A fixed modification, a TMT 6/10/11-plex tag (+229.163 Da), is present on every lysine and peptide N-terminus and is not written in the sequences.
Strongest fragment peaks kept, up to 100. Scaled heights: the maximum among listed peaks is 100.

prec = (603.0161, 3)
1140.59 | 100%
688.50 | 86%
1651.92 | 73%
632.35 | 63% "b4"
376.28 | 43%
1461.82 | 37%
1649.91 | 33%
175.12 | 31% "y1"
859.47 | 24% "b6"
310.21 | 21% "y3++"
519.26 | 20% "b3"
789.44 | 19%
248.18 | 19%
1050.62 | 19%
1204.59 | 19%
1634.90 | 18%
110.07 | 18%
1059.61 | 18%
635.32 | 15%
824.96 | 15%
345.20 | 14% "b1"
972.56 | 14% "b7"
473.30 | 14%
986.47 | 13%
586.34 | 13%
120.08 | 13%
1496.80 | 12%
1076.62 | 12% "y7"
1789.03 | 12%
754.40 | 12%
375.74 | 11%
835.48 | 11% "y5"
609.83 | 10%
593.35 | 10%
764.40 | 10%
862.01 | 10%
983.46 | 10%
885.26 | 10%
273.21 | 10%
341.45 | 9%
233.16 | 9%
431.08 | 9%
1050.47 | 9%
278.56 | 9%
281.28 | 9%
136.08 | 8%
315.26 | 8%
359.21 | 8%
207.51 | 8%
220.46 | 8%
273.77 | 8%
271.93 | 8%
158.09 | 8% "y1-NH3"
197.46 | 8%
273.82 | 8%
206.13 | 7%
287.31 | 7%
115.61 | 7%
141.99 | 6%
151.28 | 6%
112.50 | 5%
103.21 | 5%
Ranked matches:
1) DSSLVQLSESKR [0.99]
Modifications: only the fixed ones
Elemental formula: C71[13C]8H137N19[15N]2O26
Calculated mass: 1806.0253 Da
Mass error: +0.7 ppm
Explained intensity: 20%
Bond coverage: 8 of 11
Residues the ladder does not order: S8-E9, S10-K11

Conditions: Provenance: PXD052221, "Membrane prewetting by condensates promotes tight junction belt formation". The biological material was derived from Canis lupus familiaris. Conditions of this sample: strain: MDCK-II. The peptides come from proteins digested with trypsin. The instrument was Orbitrap Fusion Lumos.